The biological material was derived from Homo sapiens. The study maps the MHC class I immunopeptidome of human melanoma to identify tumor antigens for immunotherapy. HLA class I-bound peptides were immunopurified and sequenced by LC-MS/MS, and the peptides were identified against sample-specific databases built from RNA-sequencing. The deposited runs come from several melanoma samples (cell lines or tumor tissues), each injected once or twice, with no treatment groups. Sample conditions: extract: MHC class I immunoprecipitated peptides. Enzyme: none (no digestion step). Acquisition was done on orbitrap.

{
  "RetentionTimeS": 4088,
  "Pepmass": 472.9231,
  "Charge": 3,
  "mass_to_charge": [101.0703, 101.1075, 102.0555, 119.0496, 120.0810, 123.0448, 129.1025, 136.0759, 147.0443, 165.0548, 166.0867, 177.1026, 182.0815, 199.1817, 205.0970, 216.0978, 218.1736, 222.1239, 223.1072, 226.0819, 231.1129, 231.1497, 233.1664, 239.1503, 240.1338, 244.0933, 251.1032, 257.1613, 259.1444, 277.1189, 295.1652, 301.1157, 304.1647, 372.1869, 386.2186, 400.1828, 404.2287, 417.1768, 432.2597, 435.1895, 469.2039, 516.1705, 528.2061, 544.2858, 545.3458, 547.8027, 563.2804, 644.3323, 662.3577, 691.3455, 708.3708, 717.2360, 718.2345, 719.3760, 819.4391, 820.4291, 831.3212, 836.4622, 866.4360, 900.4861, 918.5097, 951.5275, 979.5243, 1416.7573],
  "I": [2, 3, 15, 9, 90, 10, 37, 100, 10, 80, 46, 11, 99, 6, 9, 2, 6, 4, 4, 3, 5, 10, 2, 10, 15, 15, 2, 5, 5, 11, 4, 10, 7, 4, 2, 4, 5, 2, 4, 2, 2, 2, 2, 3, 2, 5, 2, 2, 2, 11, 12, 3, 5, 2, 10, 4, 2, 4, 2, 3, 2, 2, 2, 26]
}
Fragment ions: 182.0815 (y(1)+ +Y) | 295.1652 (y(2)+ +L) | 257.1613 (b(2)+ +KQ) | 404.2287 (b(3)+ +F) | 691.3455 (b(6)+ +GTE) | 819.4391 (b(7)+ +K) | 918.5097 (b(8)+ +V) | 239.1503 (b(2)-H2O+) | 240.1338 (b(2)-NH3+) | 120.0810 (b(2)-H2O++) | 386.2186 (b(3)-H2O+) | 222.1239 (b(4)-H2O++) | 544.2858 (b(5)-H2O+) | 900.4861 (b(8)-H2O+) | 101.1075 (a(1)+) | 1416.7573 (p+) | 177.1026 (internal FG-CO) | 205.0970 (internal FG) | 304.1647 (internal VGF) | 432.2597 (internal KVGF) | 435.1895 (internal FGTE) | 101.0703 (Imm-Q) | 102.0555 (Imm-E) | 136.0759 (Imm-Y)
Shortlist:
* KQFGTEKVGFLY	99%
Elemental formula: C68H101N15O18
Calculated mass: 1415.7449 Da
Share of listed intensity explained: 57%
Bonds covered: 7 of 11
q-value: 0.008
Protein: Arf-GAP with SH3 domain, ANK repeat and PH domain-containing protein 3 (ASAP3, Q8TDY4)
Residues: 299-310
Protein's organism: Homo sapiens
Neutral mass: 1415.747 Da
Order taken from the database: K1-Q2, G4-E6, G9-F10